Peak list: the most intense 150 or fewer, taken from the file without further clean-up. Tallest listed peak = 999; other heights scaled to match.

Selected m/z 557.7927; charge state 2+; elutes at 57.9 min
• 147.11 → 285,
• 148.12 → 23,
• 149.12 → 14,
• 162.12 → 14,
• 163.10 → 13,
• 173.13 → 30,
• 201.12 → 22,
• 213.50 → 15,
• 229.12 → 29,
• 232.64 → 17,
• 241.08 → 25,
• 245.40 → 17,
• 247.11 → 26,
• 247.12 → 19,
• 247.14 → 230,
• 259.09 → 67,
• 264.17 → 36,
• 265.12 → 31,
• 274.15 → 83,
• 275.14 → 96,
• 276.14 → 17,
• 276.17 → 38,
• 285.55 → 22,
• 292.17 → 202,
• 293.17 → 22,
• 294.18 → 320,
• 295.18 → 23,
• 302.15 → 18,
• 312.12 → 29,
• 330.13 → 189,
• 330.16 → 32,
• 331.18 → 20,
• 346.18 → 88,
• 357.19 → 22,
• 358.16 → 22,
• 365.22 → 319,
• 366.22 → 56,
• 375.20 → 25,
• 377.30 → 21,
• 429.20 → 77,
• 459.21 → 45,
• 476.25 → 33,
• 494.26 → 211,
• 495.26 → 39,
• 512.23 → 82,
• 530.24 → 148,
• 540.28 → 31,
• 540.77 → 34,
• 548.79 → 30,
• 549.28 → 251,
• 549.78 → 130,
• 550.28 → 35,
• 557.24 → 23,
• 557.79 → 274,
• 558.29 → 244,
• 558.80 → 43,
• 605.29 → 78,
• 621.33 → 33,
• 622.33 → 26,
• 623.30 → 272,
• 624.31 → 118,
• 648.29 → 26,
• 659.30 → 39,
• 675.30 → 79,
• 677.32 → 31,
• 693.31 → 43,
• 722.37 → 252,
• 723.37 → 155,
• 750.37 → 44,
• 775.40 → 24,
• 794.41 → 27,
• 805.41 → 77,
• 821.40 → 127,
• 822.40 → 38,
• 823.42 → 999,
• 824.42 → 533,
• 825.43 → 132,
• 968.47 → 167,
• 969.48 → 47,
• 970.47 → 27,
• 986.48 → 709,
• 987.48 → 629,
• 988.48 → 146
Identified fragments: 823.42 is y(7), 986.48 is y(8), 987.48 is y(8) 13C, 824.42 is y(7) 13C, 294.18 is y(2), 365.22 is y(3), 147.11 is y(1), 557.79 is precursor++, 623.30 is y(5), 722.37 is y(6), 549.28 is precursor-NH3++, 558.29 is precursor++ 13C, 494.26 is y(4), 292.17 is b(2), 330.13 is EEA internal, 968.47 is b(8), 723.37 is y(6) 13C, 988.48 is y(8) 13C2, 825.43 is y(7) 13C2, 549.78 is precursor-NH3++ 13C, 821.40 is b(7), 624.31 is y(5) 13C, 275.14 is b(2)-NH3, 274.15 is b(2)-H2O, 605.29 is y(5)-H2O, 805.41 is y(7)-H2O, 259.09 is EE internal, 969.48 is b(8) 13C, 459.21 is TVEE internal, 750.37 is b(6), 558.80 is precursor++ 13C2, 495.26 is y(4) 13C, 822.40 is b(7) 13C, 276.17 is y(2)-H2O, 264.17 is a(2), 550.28 is precursor-NH3++ 13C2, 621.33 is b(5), 476.25 is y(4)-H2O, 330.16 is TVE internal, 265.12 is YT internal, 173.13 is TV-CO internal, 548.79 is precursor-H2O++, 229.12 is VE internal, 312.12 is EEA-H2O internal, 247.11 is YT-H2O internal, 622.33 is b(5) 13C, 375.20 is b(3)-H2O, 241.08 is EE-H2O internal, 295.18 is y(2) 13C, 148.12 is y(1) 13C, 201.12 is TV internal, 293.17 is b(2) 13C, 276.14 is b(2)-NH3 13C
Proposed peptide: KYTVEEAFK
Confidence: confident, 99%
Also possible: none
Monoisotopic mass: 1113.5706 Da
Error: +0.2 ppm
Bonds covered: 8 of 8
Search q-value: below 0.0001
Taxon: Bdellovibrio bacteriovorus
Measured neutral mass: 1113.571 Da
Order taken from the database: none

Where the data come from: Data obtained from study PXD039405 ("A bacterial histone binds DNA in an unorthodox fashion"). The sample: organism: Bdellovibrio bacteriovorus; material: cells; extract: whole cell extract; method: Q Exactive, HCD, 120 min gradient. The protease here was trypsin. Fragmentation was done with HCD.